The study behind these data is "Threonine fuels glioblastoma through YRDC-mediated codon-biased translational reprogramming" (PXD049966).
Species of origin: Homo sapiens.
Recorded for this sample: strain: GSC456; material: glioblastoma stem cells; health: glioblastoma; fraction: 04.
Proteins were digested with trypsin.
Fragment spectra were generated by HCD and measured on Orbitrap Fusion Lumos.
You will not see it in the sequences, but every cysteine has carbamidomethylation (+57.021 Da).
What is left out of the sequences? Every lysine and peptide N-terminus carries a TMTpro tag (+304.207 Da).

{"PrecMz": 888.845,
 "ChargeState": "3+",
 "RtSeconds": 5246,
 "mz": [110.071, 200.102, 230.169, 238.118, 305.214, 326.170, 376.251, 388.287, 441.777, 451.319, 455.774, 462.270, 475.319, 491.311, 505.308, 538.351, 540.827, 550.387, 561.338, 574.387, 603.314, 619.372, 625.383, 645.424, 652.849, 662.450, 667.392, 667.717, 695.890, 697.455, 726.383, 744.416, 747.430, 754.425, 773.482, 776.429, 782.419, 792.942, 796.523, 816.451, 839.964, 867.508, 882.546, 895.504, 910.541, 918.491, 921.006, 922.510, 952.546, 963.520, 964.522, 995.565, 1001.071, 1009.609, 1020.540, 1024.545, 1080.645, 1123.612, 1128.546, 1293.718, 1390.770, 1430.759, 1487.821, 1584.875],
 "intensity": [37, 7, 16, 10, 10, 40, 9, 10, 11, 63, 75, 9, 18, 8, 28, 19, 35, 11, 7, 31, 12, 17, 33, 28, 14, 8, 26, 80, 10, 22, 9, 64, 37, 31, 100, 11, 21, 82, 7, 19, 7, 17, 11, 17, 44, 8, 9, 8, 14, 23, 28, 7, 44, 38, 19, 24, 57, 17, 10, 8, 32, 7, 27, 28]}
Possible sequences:
1) AVVAQHVAPPPGIVEIDSEK: 0.99
PTMs: only the fixed ones | Formula: C108[13C]14H200N26[15N]4O35 | Intensity explained: 61% | Bond coverage: 17 of 19 | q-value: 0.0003 | Source protein: AT-rich interactive domain-containing protein 2 (ARID2, Q68CP9) | Location: 503-522 | Taxon: Homo sapiens | Residues the ladder does not order: G12-I13, S18-E19
Assigned peaks: 451.319 (y(1) +K); 667.392 (y(3) +SE); 782.419 (y(4) +D); 895.504 (y(5) +I); 1024.545 (y(6) +E); 1123.612 (y(7) +V); 1293.718 (y(9) +GI); 1390.770 (y(10) +P); 695.890 (y(10)++); 1487.821 (y(11) +P); 744.416 (y(11)++); 1584.875 (y(12) +P); 792.942 (y(12)++); 376.251 (b(1) +A); 475.319 (b(2) +V); 574.387 (b(3) +V); 645.424 (b(4) +A); 773.482 (b(5) +Q); 910.541 (b(6) +H); 455.774 (b(6)++); 1009.609 (b(7) +V); 505.308 (b(7)++); 1080.645 (b(8) +A); 540.827 (b(8)++); 882.546 (a(6)); 200.102 (int(AQ)); 462.270 (int(PPPGI)); 561.338 (int(PPPGIV)); 110.071 (H immonium); 305.214 (whole tag)